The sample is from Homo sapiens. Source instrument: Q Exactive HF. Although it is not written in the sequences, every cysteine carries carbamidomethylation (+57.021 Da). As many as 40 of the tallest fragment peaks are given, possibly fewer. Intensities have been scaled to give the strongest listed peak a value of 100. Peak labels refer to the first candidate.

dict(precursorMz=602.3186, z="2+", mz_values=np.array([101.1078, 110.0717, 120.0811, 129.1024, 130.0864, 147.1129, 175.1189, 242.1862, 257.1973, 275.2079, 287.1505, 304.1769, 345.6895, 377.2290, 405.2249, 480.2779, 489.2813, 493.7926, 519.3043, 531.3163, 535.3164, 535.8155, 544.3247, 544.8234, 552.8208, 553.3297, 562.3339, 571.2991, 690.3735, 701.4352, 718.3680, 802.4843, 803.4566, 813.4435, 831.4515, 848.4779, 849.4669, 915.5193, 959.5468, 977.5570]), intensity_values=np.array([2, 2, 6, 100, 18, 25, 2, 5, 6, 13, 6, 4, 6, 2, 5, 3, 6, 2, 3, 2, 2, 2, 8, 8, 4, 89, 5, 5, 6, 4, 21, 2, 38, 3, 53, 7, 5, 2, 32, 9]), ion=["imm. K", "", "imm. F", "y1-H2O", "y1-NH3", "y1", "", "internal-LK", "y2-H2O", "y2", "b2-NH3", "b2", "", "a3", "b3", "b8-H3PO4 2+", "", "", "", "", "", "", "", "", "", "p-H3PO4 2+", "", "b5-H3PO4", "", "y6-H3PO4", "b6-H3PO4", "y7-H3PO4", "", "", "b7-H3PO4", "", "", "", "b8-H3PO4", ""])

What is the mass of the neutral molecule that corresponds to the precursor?
1202.623 Da, i.e. (m/z − 1.00728) × 2.

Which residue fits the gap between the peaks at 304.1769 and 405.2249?
Delta = 101.0480; match: threonine (T) (residue mass 101.0477).

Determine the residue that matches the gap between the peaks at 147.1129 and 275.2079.
The gap is 128.0950, which matches lysine (K), residue mass 128.0950.

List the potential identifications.
FRTPS[+79.9663]FLKK (95%) or FRT[+79.9663]PSFLKK (5%)

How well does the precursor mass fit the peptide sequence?
Error in ppm: +1.1 (calculated m/z 602.3179).

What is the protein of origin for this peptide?
Beta-adducin (ADD2, P35612), residues 709 to 717 (other genes whose proteins hold it: 2).